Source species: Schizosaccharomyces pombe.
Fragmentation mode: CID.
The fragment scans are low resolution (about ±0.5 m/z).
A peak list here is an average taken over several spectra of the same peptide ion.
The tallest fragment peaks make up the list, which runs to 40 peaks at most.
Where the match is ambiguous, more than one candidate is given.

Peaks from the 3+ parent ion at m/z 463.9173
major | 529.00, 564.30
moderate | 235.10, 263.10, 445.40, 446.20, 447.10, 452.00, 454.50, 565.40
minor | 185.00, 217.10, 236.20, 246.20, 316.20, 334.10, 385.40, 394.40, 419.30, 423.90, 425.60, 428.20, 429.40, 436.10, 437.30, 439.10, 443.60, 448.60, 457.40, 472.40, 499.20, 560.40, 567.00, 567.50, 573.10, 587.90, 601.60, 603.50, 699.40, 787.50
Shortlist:
#1 DFALRPSIDEVK: 99%
Formula: C62H100N16O20; Calculated mass: 1388.7300 Da; Matched intensity: 56%
Peak assignments:
ion	m/z
a2	235.10
b2	263.10
b3-H2O	316.20
b3	334.10
y11 3+	425.60
y9 2+	529.00
y10 2+	564.30
b10 2+	573.10